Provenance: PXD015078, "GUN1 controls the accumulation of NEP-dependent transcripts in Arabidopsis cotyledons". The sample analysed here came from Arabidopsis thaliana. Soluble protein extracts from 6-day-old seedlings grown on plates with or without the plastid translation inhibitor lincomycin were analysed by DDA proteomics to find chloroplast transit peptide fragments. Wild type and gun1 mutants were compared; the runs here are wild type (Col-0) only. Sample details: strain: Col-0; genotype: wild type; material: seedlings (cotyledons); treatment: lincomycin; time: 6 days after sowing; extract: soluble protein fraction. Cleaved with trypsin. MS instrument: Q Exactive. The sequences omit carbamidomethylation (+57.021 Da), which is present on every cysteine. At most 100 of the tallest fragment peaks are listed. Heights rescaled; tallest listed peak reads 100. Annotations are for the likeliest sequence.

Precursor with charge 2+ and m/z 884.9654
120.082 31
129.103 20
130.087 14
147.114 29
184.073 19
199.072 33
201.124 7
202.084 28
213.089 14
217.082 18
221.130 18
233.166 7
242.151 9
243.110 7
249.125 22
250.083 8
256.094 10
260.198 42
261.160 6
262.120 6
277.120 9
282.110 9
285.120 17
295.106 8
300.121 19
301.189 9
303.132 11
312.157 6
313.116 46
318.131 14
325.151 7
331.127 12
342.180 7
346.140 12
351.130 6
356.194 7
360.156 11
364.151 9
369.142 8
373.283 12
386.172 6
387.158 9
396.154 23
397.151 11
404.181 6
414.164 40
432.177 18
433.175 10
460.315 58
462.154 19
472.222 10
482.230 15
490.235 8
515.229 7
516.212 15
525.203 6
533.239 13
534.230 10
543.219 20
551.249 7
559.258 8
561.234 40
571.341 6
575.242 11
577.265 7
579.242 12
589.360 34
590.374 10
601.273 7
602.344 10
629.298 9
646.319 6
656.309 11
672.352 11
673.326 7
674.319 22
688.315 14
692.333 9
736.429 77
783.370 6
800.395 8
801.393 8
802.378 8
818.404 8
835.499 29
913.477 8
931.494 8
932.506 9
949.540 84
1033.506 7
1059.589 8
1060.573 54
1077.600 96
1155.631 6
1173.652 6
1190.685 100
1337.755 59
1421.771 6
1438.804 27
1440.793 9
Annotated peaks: y_1 at 147.114 | y_2 at 260.198 | y_3 at 373.283 | y_4 at 460.315 | y_5 at 589.360 | y_6 at 736.429 | y_7 at 835.499 | y_8 at 949.540 | y_9 at 1077.600 | y_10 at 1190.685 | y_11 at 1337.755 | y_12 at 1438.804 | b_3 at 202.084 | b_4 at 331.127 | b_5 at 432.177 | b_6 at 579.242 | b_7 at 692.333 | b_10 at 1033.506 | y_1-H2O at 129.103 | y_1-NH3 at 130.087 | y_9-H2O at 1059.589 | y_9-NH3 at 1060.573 | y_10-NH3 at 1173.652 | y_12-NH3 at 1421.771 | b_3-H2O at 184.073 | b_4-H2O at 313.116 | b_5-H2O at 414.164 | b_6-H2O at 561.234 | b_7-H2O at 674.319 | b_8-H2O at 802.378 | a_4 at 303.132 | a_5 at 404.181 | a_6 at 551.249 | int SE-H2O at 199.072 | int SI at 201.124 | int SE at 217.082 | int TF-CO at 221.130 | int FL-CO at 233.166 | int LQ at 242.151 | int QN at 243.110 | int TF at 249.125 | int FL at 261.160 | int FE at 277.120 | int SET-H2O at 300.121 | int SET at 318.131 | int QNV at 342.180 | int FES-H2O at 346.140 | int LQN at 356.194 | int FES at 364.151 | int NVFE at 490.235 | imm F at 120.082
Possible identities:
  GGSETFLQNVFESILK | 0.99
Mods: none | Theoretical neutral mass: 1767.9043 Da | Precursor error: +6.7 ppm | Matched intensity: 73% | Backbone bonds with an ion: 13 of 15 | Neutral mass: 1767.916 Da | Stretches of unproven order: G1-S3